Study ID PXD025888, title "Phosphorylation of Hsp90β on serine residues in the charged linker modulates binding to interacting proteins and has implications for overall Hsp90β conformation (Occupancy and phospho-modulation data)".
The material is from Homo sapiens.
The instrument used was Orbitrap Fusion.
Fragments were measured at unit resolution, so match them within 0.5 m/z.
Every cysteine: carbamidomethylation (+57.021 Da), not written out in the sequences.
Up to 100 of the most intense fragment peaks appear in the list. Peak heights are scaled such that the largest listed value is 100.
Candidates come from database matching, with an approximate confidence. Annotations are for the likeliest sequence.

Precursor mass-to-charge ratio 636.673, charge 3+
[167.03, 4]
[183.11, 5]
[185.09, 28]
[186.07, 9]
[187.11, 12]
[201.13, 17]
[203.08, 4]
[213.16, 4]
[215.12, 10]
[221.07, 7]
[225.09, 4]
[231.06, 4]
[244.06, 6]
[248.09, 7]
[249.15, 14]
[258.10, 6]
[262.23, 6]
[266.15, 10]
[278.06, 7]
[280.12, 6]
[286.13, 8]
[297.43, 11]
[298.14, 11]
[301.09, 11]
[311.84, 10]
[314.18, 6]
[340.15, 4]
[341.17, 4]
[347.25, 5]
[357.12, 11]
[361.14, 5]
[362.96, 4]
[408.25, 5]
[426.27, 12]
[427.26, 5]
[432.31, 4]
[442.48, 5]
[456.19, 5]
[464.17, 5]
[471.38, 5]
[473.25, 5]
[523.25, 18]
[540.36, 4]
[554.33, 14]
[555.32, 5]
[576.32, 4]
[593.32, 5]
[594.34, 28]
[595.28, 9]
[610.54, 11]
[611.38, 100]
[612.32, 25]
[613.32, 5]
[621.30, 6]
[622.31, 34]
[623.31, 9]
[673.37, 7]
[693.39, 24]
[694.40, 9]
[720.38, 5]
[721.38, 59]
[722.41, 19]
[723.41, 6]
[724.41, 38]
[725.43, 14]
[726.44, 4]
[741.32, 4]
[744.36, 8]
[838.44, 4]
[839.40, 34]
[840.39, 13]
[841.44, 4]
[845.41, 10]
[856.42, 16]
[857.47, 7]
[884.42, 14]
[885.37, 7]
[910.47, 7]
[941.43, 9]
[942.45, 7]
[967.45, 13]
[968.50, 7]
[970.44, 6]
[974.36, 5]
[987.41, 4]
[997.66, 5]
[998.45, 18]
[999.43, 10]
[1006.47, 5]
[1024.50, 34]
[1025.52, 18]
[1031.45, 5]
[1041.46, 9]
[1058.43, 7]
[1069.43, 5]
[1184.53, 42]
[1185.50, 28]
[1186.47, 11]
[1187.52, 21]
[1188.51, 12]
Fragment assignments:
185.09 → y1 +R[Label:13C(6)15N(4)]
298.14 → y2 +I
426.27 → y3 +Q
554.33 → y4 +Q
611.38 → y5 +G
724.41 → y6 +I
839.40 → y7 +D
910.47 → y8 +A
967.45 → y9 +G
1024.50 → y10 +G
1187.52 → y11 +Y
266.15 → b2 +VR[Label:13C(6)15N(4)]
523.25 → b4 +PC
622.31 → b5 +V
311.84 → b5^2
721.38 → b6 +V
361.14 → b6^2
884.42 → b7 +Y
941.43 → b8 +G
471.38 → b8^2
998.45 → b9 +G
1069.43 → b10 +A
1184.53 → b11 +D
280.12 → y2-H2O
408.25 → y3-H2O
1006.47 → y10-H2O
249.15 → b2-NH3
856.42 → a7
693.39 → y13^2 or a6
555.32 → y4+i
612.32 → y5+i
623.31 → b5+i
722.41 → b6+i
725.43 → y6+i
840.39 → y7+i
885.37 → b7+i
942.45 → b8+i
968.50 → y9+i
999.43 → b9+i
1025.52 → y10+i
1185.50 → b11+i
1188.51 → y11+i
Candidate peptides:
  VR[Label:13C(6)15N(4)]PCVVYGGADIGQQIR[Label:13C(6)15N(4)]	0.99
Molecular formula: C69[13C]12H134N18[15N]8O24S
Calculated monoisotopic mass: 1906.9950 Da
Bond coverage: 14 of 16
Measured neutral mass: 1906.997 Da